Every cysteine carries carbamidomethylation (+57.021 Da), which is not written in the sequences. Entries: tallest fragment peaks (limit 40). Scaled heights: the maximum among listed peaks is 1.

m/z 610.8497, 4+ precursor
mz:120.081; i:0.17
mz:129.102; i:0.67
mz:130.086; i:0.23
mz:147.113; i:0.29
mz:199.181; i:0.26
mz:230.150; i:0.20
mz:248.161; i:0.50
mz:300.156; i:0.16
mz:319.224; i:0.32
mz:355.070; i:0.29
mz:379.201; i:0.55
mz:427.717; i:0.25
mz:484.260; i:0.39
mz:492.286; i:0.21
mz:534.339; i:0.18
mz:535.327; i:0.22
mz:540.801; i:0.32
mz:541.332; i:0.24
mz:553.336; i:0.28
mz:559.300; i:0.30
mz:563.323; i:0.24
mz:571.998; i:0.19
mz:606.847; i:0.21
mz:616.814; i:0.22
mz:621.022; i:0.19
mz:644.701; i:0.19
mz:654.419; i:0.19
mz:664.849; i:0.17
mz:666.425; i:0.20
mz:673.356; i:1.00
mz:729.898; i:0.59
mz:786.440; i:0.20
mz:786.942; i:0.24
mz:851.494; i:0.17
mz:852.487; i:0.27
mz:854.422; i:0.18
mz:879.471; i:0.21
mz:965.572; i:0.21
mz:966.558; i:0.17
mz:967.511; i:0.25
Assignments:
m/z 120.081: imm. F
m/z 129.102: y1-H2O
m/z 130.086: y1-NH3
m/z 147.113: y1
m/z 230.150: y2-H2O
m/z 248.161: y2
m/z 300.156: int. LGE
m/z 379.201: y3
m/z 492.286: y4
m/z 553.336: b5-NH3
m/z 559.300: y9++
m/z 563.323: y5
m/z 616.814: y10++
m/z 664.849: y11-NH3++
m/z 673.356: y11++
m/z 729.898: y12++
m/z 786.440: y13++
m/z 786.942: y13++ 13C
m/z 851.494: b8-H2O
m/z 852.487: b8-NH3
m/z 879.471: y15++
m/z 965.572: b9-NH3
Peptide call: QSLKLLGELILDRHNFAIMTK
Posterior probability: 99%
Not ruled out: none
PTMs: none; Chemical formula: C110H186N30O30S; Monoisotopic mass: 2439.3672 Da; Bond coverage: 11 of 20; Organism: Homo sapiens; Measured neutral mass: 2439.370 Da

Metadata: The material is from Homo sapiens. enzyme=trypsin. Fragmentation by HCD.